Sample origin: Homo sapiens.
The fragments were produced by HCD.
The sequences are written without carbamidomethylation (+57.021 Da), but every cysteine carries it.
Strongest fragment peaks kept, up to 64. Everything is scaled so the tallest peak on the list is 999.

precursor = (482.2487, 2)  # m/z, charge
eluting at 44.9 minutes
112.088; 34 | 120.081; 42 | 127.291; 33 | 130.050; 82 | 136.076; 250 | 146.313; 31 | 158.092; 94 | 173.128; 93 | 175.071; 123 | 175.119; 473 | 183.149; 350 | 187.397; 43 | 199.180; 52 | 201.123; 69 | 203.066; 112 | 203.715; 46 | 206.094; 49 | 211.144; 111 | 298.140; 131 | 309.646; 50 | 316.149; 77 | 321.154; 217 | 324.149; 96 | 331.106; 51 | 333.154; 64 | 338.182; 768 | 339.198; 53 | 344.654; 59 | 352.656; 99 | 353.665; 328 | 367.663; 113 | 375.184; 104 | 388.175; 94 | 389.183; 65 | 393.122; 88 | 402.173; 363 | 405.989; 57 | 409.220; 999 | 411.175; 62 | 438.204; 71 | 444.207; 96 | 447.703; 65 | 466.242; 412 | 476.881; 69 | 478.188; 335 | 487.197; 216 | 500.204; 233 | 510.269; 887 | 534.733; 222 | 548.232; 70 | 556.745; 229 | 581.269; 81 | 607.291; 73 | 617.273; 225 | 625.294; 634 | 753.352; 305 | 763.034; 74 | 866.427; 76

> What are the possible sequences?
PLQDTAYR - 0.99

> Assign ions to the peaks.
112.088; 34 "immonium R-NH3" | 120.081; 42 "unknown" | 127.291; 33 "unknown" | 130.050; 82 "unknown" | 136.076; 250 "immonium Y" | 146.313; 31 "unknown" | 158.092; 94 "y1-NH3" | 173.128; 93 "unknown" | 175.071; 123 "unknown" | 175.119; 473 "y1" | 183.149; 350 "a2" | 187.397; 43 "unknown" | 199.180; 52 "unknown" | 201.123; 69 "unknown" | 203.066; 112 "unknown" | 203.715; 46 "unknown" | 206.094; 49 "unknown" | 211.144; 111 "b2" | 298.140; 131 "unknown" | 309.646; 50 "unknown" | 316.149; 77 "unknown" | 321.154; 217 "y2-NH3" | 324.149; 96 "unknown" | 331.106; 51 "unknown" | 333.154; 64 "unknown" | 338.182; 768 "y2" | 339.198; 53 "unknown" | 344.654; 59 "unknown" | 352.656; 99 "unknown" | 353.665; 328 "unknown" | 367.663; 113 "unknown" | 375.184; 104 "unknown" | 388.175; 94 "unknown" | 389.183; 65 "unknown" | 393.122; 88 "unknown" | 402.173; 363 "unknown" | 405.989; 57 "unknown" | 409.220; 999 "y3" | 411.175; 62 "unknown" | 438.204; 71 "unknown" | 444.207; 96 "unknown" | 447.703; 65 "unknown" | 466.242; 412 "unknown" | 476.881; 69 "unknown" | 478.188; 335 "unknown" | 487.197; 216 "unknown" | 500.204; 233 "unknown" | 510.269; 887 "y4" | 534.733; 222 "unknown" | 548.232; 70 "unknown" | 556.745; 229 "unknown" | 581.269; 81 "unknown" | 607.291; 73 "unknown" | 617.273; 225 "unknown" | 625.294; 634 "y5" | 753.352; 305 "y6" | 763.034; 74 "unknown" | 866.427; 76 "unknown"

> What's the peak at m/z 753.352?
The peak at m/z 753.352 is assigned to y6, which represents the last 6 residues (QDTAYR), charge 1+.